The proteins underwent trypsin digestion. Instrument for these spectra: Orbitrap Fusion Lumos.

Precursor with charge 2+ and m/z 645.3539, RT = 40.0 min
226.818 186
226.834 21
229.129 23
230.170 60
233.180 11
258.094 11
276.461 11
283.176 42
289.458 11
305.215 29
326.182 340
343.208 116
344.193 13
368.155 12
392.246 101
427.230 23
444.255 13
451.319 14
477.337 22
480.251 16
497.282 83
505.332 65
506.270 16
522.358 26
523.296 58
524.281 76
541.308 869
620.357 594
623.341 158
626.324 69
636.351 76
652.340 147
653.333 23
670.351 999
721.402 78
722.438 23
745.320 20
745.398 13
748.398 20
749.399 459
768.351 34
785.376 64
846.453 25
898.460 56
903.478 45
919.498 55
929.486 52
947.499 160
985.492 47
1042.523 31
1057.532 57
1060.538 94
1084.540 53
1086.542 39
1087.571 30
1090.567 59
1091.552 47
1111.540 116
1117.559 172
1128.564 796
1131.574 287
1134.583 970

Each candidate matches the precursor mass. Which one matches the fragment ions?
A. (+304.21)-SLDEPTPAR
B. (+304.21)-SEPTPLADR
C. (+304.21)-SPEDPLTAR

Which one? A, (+304.21)-SLDEPTPAR.

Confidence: 0.99
Matched peaks: [(343.208, "y_3"), (444.255, "y_4"), (541.308, "y_5"), (670.351, "y_6"), (785.376, "y_7"), (898.460, "y_8"), (392.246, "b_1"), (505.332, "b_2"), (620.357, "b_3"), (749.399, "b_4"), (846.453, "b_5"), (947.499, "b_6"), (229.129, "y_2-NH3"), (326.182, "y_3-NH3"), (427.230, "y_4-NH3"), (523.296, "y_5-H2O"), (524.281, "y_5-NH3"), (652.340, "y_6-H2O"), (768.351, "y_7-NH3"), (929.486, "b_6-H2O"), (477.337, "a_2"), (721.402, "a_4"), (919.498, "a_6"), (636.351, "parent-H2O^2"), (305.215, "tag ion")]